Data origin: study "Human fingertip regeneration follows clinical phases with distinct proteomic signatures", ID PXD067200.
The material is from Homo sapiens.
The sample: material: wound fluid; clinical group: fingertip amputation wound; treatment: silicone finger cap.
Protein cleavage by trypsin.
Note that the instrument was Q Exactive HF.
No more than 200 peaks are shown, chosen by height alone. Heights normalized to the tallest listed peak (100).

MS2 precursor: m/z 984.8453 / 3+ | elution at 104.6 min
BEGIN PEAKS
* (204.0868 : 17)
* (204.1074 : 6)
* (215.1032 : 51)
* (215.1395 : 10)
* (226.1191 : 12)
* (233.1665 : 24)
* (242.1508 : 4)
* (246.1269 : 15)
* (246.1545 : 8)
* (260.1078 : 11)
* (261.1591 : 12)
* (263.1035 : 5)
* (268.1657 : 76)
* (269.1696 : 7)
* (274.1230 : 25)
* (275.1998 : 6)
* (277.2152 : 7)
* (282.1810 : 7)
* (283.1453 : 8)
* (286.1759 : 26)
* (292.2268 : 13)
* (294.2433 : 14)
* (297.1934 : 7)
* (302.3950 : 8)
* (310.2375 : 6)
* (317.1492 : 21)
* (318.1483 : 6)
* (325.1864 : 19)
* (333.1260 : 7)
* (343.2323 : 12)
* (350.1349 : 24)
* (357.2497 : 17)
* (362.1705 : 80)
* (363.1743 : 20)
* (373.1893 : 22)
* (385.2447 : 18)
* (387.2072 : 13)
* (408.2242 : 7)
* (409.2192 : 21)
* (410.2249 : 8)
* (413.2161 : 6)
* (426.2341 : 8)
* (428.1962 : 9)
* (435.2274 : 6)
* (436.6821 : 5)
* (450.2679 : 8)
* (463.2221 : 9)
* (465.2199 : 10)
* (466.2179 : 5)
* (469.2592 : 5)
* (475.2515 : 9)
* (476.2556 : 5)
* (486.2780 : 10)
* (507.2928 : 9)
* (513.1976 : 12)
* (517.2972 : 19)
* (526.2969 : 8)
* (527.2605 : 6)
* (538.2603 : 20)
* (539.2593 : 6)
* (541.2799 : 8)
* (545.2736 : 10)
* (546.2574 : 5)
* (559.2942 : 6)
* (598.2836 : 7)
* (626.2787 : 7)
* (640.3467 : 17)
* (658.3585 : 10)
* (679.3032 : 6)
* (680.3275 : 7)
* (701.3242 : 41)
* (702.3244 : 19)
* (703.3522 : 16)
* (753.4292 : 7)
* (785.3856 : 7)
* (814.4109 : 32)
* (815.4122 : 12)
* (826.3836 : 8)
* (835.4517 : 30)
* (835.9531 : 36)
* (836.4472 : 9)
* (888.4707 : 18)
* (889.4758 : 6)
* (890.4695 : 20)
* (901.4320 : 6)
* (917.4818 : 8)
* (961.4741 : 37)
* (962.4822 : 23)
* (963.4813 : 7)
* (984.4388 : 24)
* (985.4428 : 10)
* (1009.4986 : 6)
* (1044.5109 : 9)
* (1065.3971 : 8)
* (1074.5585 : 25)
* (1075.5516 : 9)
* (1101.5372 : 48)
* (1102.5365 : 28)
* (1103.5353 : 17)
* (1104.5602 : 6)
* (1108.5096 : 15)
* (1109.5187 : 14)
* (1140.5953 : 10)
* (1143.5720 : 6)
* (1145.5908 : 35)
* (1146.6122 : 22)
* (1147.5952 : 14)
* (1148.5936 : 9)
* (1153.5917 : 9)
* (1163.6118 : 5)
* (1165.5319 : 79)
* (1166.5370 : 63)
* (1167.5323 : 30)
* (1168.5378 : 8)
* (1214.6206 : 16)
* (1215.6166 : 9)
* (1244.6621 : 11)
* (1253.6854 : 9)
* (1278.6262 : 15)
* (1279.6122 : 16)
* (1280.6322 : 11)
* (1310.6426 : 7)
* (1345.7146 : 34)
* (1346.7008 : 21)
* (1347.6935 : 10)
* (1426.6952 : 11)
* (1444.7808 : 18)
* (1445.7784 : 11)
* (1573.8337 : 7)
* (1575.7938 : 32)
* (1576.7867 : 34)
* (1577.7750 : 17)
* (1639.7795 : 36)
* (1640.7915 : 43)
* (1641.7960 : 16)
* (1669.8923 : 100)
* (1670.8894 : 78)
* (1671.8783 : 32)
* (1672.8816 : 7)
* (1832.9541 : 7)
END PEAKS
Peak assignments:
y_3 +PVK	343.2323
y_5 +SS	517.2972
y_8 +K[+57.0215]AD	888.4707
y_9 +W	1074.5585
y_10 +A	1145.5908
y_11 +V	1244.6621
y_12 +T	1345.7146
y_13 +V	1444.7808
y_16 +PGA	1669.8923
y_16++	835.4517
y_17 +Y	1832.9541
b_3 +ATL	286.1759
b_4 +V	385.2447
b_5 +C[+57.0215]	545.2736
b_6 +L	658.3585
b_3-H2O	268.1657
b_5-H2O	527.2605
b_6-H2O	640.3467
b_7-H2O	753.4292
a_4	357.2497
int(PGA)	226.1191
int(PGAV)	325.1864
int(SDF)	350.1349
int(LVC[+57.0215])	373.1893
int(C[+57.0215]LI)	387.2072
int(PGAVT)	426.2341
int(ISDF)	463.2221
int(LVC[+57.0215]L)	486.2780
int(SDFY)	513.1976
b_3-H2O M+1	269.1696
y_16++ M+1	835.9531
y_16++ M+2	836.4472
y_8 M+1	889.4758
y_13 M+1	1445.7784
y_16 M+1	1670.8894
Hits: {"ATLVC[+57.0215]LISDFYPGAVTVAWK[+57.0215]ADSSPVK": 0.70}
Measured neutral mass: 2951.514 Da